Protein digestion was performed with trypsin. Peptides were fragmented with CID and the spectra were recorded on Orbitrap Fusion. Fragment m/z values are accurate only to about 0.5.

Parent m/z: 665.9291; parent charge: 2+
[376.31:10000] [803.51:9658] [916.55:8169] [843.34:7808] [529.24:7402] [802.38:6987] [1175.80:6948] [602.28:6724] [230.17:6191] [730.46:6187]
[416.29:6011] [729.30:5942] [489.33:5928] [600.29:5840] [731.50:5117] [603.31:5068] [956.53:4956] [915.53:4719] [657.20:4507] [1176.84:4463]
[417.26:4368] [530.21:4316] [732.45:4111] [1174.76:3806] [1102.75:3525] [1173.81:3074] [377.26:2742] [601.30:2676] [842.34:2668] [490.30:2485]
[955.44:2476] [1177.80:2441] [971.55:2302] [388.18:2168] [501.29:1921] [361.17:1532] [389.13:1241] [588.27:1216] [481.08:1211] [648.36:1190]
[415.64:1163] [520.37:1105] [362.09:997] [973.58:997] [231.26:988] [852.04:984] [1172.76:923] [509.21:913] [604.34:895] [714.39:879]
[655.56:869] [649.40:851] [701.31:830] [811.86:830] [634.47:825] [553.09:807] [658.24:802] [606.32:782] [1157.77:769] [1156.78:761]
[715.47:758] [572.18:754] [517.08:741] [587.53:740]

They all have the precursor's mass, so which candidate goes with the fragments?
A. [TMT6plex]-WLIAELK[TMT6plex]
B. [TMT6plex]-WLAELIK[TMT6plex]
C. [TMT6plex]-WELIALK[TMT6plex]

Candidate B, [TMT6plex]-WLAELIK[TMT6plex]. Compare the matched b and y ions: 8 for A, 12 for B and 7 for C.

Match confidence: 99%
Ions assigned: y1 376.31, y2 489.33, y3 602.28, y5 802.38, y6 915.53, b1 416.29, b2 529.24, b3 600.29, b4 729.30, b5 842.34, b6 955.44, y4-NH3 714.39, a1 388.18, a2 501.29, a3 572.18, a4 701.31, precursor-H2O++ 657.20, y1 isotope 377.26, y2 isotope 490.30, b3 isotope 601.30